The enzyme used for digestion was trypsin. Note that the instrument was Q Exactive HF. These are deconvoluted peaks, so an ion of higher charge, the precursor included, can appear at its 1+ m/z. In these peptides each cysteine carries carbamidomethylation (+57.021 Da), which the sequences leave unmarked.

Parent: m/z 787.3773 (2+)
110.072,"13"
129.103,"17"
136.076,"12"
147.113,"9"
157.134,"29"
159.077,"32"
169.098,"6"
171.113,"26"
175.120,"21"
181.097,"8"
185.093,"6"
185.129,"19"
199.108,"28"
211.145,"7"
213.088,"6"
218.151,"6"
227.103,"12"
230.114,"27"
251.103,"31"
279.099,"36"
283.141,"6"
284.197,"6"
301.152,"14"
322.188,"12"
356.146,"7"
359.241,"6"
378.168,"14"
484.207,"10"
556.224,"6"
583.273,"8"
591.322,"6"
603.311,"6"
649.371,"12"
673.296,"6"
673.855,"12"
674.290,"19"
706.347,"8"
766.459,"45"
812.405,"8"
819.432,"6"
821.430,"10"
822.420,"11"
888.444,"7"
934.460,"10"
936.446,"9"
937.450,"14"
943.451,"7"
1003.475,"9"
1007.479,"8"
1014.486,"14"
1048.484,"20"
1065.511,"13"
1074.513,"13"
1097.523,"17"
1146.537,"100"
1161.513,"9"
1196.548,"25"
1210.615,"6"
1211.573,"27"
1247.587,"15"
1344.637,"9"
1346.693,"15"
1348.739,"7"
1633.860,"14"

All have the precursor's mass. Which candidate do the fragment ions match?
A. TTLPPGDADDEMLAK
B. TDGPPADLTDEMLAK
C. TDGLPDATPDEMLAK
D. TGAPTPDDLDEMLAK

The answer is TGAPTPDDLDEMLAK, option D.

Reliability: 0.99
Annotation: y1 at 147.113, y2 at 218.151, y5 at 591.322, y6 at 706.347, y7 at 819.432, y8 at 934.460, y10 at 1146.537, y11 at 1247.587, y12 at 1344.637, b2 at 159.077, b3 at 230.114, y1-H2O at 129.103, internal-PDDLD at 556.224